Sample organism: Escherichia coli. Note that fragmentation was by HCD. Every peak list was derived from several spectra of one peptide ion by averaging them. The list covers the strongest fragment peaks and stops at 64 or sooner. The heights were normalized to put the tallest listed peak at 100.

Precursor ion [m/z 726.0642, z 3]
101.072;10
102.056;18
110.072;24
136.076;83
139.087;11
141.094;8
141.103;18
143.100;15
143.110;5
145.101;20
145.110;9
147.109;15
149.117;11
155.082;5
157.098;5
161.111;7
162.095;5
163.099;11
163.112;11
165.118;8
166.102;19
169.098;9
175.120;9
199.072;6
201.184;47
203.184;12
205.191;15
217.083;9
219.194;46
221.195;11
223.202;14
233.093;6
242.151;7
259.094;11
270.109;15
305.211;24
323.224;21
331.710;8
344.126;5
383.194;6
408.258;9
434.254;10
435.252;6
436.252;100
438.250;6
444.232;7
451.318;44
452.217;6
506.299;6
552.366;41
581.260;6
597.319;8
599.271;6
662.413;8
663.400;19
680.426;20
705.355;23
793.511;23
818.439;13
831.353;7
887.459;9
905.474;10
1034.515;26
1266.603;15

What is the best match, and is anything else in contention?
[iTRAQ8plex]-MPGDLSEYSVIQTK[iTRAQ8plex] [very strong, 99%]

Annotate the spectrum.
b1+ = 436.252, imm Y = 136.076, y1+ = 451.318, y2+ = 552.366, b7+ = 1034.515, cleaved tag = 305.211, b4+ = 705.355, y4+ = 793.511, y3+ = 680.426, y3-NH3+ = 663.400, imm E = 102.056, b9-H2O+ = 1266.603, int. PGD = 270.109, b5+ = 818.439, imm Q = 101.072, b6+ = 905.474, int. SE = 217.083, a1+ = 408.258, b6-H2O+ = 887.459, y3-H2O++ = 331.710, y3-H2O+ = 662.413, int. IQ = 242.151, int. PGDLSE = 599.271, int. SE-H2O = 199.072, int. PGDL = 383.194, int. PG = 155.082

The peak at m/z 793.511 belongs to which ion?
The ion y4+ accounts for m/z 793.511: the last 4 residues (IQTK), charge 1+.

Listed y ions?
y1, y2, y3 and y4.